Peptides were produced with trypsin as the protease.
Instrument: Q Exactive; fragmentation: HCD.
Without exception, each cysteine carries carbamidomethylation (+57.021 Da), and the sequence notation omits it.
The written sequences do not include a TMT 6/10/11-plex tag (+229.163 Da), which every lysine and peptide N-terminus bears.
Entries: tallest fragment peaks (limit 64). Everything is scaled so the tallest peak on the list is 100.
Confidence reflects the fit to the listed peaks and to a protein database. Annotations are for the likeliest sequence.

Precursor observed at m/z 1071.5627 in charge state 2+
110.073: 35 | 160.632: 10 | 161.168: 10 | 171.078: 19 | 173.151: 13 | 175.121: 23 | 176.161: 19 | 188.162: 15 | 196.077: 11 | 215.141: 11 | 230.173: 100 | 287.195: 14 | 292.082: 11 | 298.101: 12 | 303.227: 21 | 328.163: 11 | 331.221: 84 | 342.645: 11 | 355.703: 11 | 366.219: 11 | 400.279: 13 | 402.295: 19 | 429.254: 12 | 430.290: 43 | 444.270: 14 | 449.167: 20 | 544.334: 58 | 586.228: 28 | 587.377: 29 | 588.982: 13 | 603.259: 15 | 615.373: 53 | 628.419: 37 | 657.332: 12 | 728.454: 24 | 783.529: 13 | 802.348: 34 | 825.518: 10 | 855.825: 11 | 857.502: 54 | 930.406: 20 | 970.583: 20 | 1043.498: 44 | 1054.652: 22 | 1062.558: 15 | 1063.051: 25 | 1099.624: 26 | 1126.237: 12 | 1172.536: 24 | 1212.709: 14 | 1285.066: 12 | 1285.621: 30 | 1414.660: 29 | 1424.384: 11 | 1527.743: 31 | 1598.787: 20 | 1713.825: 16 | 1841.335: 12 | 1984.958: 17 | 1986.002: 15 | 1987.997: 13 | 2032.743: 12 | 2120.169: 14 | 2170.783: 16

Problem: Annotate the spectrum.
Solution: 110.073 is H immonium, 175.121 is y1, 230.173 is intact tag, 292.082 is internal CM, 298.101 is internal HC, 303.227 is a1, 328.163 is internal QAQ, 331.221 is b1, 402.295 is a2, 430.290 is b2, 449.167 is y3-NH3, 544.334 is b3, 586.228 is y4-NH3, 587.377 is a4, 603.259 is y4, 615.373 is b4, 728.454 is b5, 802.348 is y6, 857.502 is b6, 930.406 is y7, 970.583 is b7, 1043.498 is y8, 1062.558 is precursor-H2O(2+), 1063.051 is precursor-NH3(2+), 1099.624 is b8, 1172.536 is y9, 1212.709 is b9, 1285.621 is y10, 1414.660 is y11, 1527.743 is y12, 1598.787 is y13

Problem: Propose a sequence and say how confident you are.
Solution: TVNALEIELQAQHCMR - 0.99

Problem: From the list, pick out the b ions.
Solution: b1, b2, b3, b4, b5, b6, b7, b8 and b9.

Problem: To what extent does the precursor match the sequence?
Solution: Computed m/z 1071.5535, giving +8.6 ppm error.